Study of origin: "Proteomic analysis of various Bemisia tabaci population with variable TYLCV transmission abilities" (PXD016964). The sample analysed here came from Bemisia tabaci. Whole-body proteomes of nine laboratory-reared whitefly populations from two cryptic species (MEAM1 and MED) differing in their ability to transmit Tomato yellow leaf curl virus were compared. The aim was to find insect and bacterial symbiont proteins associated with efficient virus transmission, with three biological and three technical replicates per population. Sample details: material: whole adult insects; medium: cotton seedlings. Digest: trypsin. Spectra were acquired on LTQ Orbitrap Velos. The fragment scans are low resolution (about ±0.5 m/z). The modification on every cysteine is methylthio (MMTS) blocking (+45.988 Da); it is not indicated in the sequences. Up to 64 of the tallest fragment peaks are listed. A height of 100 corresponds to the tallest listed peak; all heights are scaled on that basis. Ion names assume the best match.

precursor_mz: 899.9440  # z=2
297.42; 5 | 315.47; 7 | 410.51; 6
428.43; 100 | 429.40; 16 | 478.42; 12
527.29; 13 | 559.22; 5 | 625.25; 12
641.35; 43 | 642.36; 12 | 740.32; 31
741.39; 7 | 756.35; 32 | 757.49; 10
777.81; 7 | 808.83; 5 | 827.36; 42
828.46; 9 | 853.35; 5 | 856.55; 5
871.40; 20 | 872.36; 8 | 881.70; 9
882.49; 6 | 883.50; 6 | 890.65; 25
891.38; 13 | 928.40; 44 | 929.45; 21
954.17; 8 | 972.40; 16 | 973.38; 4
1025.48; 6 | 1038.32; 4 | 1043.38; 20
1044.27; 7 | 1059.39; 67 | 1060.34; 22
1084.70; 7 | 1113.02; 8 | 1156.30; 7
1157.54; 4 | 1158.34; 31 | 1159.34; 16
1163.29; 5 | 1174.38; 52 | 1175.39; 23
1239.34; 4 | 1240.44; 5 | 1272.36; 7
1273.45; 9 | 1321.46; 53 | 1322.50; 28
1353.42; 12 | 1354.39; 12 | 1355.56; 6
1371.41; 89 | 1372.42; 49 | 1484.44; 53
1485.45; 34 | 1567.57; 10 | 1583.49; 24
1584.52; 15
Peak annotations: [(428.43, "y4"), (527.29, "y5"), (641.35, "y6"), (756.35, "y7"), (827.36, "y8"), (928.40, "y9"), (1059.39, "y10"), (1174.38, "y11"), (1321.46, "y12"), (1484.44, "y13"), (1583.49, "y14"), (856.55, "y15 2+"), (478.42, "b4"), (625.25, "b5"), (740.32, "b6"), (871.40, "b7"), (972.40, "b8"), (1043.38, "b9"), (1158.34, "b10"), (1272.36, "b11"), (1371.41, "b12"), (1567.57, "b14"), (1156.30, "y11-H2O"), (853.35, "b7-H2O"), (954.17, "b8-H2O"), (1025.48, "b9-H2O"), (1353.42, "b12-H2O"), (890.65, "precursor-H2O 2+"), (429.40, "y4 M+1"), (642.36, "y6 M+1"), (741.39, "b6 M+1"), (757.49, "y7 M+1"), (828.46, "y8 M+1"), (872.36, "b7 M+1"), (929.45, "y9 M+1"), (973.38, "b8 M+1"), (1044.27, "b9 M+1"), (1060.34, "y10 M+1"), (1159.34, "b10 M+1"), (1175.39, "y11 M+1"), (1322.50, "y12 M+1"), (1354.39, "b12-H2O M+1"), (1372.42, "b12 M+1"), (1485.45, "y13 M+1"), (1584.52, "y14 M+1")]
Possible sequences:
1. SKVYFDMTADNVPVGR (confidence 0.99)
PTMs: none | Elemental formula: C79H123N21O25S | Backbone bonds with an ion: 13 of 15 | Observed mass: 1797.873 Da